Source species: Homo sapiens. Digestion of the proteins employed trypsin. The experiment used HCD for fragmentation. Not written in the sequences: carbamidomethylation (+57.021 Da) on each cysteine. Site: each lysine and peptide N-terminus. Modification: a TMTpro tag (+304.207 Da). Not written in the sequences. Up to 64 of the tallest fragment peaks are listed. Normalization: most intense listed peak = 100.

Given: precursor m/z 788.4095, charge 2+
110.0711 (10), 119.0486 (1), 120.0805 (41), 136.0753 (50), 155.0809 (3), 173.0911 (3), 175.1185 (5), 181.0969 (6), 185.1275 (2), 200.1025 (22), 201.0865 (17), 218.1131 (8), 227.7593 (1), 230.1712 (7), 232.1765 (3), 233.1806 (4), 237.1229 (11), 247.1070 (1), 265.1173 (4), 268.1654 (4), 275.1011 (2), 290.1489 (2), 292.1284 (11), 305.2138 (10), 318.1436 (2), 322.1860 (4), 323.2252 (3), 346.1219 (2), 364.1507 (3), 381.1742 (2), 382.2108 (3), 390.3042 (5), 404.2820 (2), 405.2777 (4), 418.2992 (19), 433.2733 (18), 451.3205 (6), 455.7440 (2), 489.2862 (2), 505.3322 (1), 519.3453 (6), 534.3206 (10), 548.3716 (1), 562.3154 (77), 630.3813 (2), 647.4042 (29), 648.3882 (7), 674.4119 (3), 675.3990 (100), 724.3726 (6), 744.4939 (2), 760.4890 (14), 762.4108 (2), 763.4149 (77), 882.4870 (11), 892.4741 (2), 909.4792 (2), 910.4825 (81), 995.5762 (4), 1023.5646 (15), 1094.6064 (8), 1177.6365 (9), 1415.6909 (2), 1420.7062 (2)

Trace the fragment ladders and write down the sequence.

For precursor m/z 788.4095 and charge 2+: neutral mass 1574.804 Da.

b series (read from the N-terminus; start 1.007, a proton):
b1 418.2992: +417.2919 = L/I with the terminal +304.21
b2 519.3453: +101.0461 = T
b3 648.3882: +129.0429 = E
b4 763.4149: +115.0267 = D
b5 910.4825: +147.0676 = F
b6 1023.5646: +113.0821 = L/I
b7 1094.6064: +71.0418 = A
From the last b ion up to MH+ less water: 463.19 = a gap (residues unknown)

Together the steps give LTEDFLA{463.19}, with each open stretch written as its mass. Mass does not tell L from I, so L stands for either.

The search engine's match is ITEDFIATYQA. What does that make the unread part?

TYQA weighs 463.207, for the gap of 463.19.
Its calculated mass is 1574.815 Da, and the precursor gives 1574.804.

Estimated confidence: 90%
Fragment assignments:
F immonium: 120.0805
Y immonium: 136.0753
internal-AT-18: 155.0809
internal-AT: 173.0911
internal-IA: 185.1275
y2-18: 200.1025
y2-17: 201.0865
y2: 218.1131
internal-TY-28: 237.1229
internal-TY-18: 247.1070
internal-TY: 265.1173
internal-YQ: 292.1284
intact tag: 305.2138
internal-TED: 346.1219
y3-17: 364.1507
y3: 381.1742
a1: 390.3042
b1: 418.2992
b2: 519.3453
b3-18: 630.3813
b3: 648.3882
b4: 763.4149
a5: 882.4870
b5-18: 892.4741
b5: 910.4825
a6: 995.5762
b6: 1023.5646
b7: 1094.6064
b8-18: 1177.6365